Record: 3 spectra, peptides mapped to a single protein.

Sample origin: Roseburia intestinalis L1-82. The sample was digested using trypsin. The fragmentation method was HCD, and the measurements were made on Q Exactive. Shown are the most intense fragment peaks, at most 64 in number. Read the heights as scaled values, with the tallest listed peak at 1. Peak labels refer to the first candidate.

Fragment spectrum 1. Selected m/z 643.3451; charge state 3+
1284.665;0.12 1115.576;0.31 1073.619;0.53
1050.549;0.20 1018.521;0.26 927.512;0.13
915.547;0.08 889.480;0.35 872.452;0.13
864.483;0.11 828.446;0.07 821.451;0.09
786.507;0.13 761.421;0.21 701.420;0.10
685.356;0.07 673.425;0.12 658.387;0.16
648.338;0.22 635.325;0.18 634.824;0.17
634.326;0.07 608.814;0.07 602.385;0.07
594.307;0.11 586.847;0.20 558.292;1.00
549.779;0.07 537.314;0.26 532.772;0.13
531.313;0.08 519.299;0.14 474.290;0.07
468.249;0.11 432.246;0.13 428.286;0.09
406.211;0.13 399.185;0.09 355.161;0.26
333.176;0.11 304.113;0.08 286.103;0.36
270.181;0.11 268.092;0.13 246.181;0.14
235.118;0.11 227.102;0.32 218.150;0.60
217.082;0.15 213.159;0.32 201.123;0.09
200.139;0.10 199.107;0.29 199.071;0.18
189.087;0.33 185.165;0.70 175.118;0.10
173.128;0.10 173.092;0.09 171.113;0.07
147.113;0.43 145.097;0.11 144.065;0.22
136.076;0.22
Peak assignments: y2 (218.150), y1 (147.113), b3-H2O (286.103), a2 (189.087), imm(Y) (136.076), y10 (1050.549), b2-H2O (199.071), b2 (217.082), y4 (432.246), b10²⁺ (532.772), y12 (1284.665), y11²⁺ (594.307), y3 (333.176), y8 (864.483), b9²⁺ (468.249), y2-H2O (200.139), y7 (701.420), int(SLKV) (428.286), b4-H2O (399.185), y2-NH3 (201.123), b3 (304.113), y5 (531.313)
Likeliest peptide: DTSLKVPHGEYGIVVDAK, probability 0.99
Likely interfering peptide: IVGTELAKDIVK (2+, m/z 643.39): b2 (213.159), y2 (246.181), b3 (270.181), y4 (474.290), y5 (602.385), y6 (673.425), y7 (786.507), y8 (915.547), b9 (927.512), y10 (1073.619)

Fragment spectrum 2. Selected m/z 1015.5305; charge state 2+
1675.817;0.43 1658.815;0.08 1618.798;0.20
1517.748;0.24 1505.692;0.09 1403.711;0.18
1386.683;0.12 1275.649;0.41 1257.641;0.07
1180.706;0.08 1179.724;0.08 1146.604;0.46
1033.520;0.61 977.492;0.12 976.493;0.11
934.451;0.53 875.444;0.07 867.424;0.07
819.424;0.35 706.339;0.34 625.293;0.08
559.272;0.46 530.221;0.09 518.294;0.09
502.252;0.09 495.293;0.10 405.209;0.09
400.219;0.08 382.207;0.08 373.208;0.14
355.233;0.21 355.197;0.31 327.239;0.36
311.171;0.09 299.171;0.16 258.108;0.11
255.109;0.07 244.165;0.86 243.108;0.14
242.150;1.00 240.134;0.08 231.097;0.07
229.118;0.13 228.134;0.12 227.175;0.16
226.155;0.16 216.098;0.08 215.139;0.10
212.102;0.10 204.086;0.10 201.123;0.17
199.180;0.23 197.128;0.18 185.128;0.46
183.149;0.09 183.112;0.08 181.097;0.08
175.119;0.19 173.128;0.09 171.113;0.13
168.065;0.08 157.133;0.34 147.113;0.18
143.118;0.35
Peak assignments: b3 (242.150), y2 (244.165), y9 (1033.520), y8 (934.451), y5 (559.272), y10 (1146.604), b2 (185.128), y15 (1675.817), y11 (1275.649), a4 (327.239), y7 (819.424), int(LG-CO) (143.118), y6 (706.339), a2 (157.133), y3-H2O (355.197), y13 (1517.748), b4 (355.233), y14 (1618.798), y12 (1403.711), y1 (147.113), int(DL-CO) (201.123), y2-H2O (226.155), int(NQ) (243.108), y3 (373.208), int(LG) (171.113), int(DL) (229.118), int(GIG) (228.134), y12-NH3 (1386.683), int(QE) (258.108), b6-H2O (495.293), y4 (502.252), int(TN) (216.098), b9-NH3 (867.424), y11-H2O (1257.641)
Likeliest peptide: ALGIGTNQEIVDLFGEEPK, probability 0.99

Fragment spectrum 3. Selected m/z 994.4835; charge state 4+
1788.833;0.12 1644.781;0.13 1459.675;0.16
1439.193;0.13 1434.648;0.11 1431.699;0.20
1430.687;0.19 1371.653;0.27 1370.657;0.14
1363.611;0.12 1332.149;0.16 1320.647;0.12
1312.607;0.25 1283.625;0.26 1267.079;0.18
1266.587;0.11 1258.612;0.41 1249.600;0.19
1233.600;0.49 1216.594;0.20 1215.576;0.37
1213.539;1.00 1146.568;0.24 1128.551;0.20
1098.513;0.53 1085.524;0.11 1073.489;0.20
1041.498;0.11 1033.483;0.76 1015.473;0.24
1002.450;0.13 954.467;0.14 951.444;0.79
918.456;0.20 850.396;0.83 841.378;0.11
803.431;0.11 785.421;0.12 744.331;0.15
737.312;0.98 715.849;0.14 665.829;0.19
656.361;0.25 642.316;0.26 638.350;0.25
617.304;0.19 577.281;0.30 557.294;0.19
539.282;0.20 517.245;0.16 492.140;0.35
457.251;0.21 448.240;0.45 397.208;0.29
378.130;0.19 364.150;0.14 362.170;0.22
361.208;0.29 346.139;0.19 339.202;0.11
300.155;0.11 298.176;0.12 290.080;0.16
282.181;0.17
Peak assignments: y10 (1213.539), y6 (737.312), y7 (850.396), y8 (951.444), b9 (1033.483), y9 (1098.513), b11 (1233.600), y4 (448.240), b23²⁺ (1258.612), int(C[Carbamidomethyl]ESD) (492.140), y5 (577.281), int(PIAD) (397.208), y3 (361.208), y24²⁺ (1371.653), b6 (656.361), y11 (1312.607), b6-H2O (638.350), b10 (1146.568), b9-H2O (1015.473), int(VFD) (362.170), b5-H2O (539.282), b8 (918.456), b10-H2O (1128.551), b26-NH3²⁺ (1430.687), b5 (557.294), int(FDD) (378.130), b23-H2O²⁺ (1249.600), b12²⁺ (665.829), int(DFT-H2O) (346.139), b11²⁺ (617.304), y22²⁺ M+1 (1267.079), int(PIA) (282.181), b24²⁺ (1332.149), b9²⁺ (517.245), int(C[Carbamidomethyl]E) (290.080), y12 (1459.675), int(DFT) (364.150), b26²⁺ (1439.193), b7-H2O (785.421), y15 (1788.833), int(ISP) (298.176), b7 (803.431), b20-NH3²⁺ (1085.524), b3 (300.155), y22²⁺ (1266.587)
Likeliest peptide: EGLKEVFDDISPIADYSGHLSLEFVDFTLC[Carbamidomethyl]ESDVK, probability 0.99

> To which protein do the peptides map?
DNA-directed RNA polymerase subunit beta (rpoB, C7GG93).

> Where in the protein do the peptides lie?
EGLKEVFDDISPIADYSGHLSLEFVDFTLCESDVK (45-79), ALGIGTNQEIVDLFGEEPK (202-220), DTSLKVPHGEYGIVVDAK (893-910).

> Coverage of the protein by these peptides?
Together they cover 72 out of 1298 residues (6%).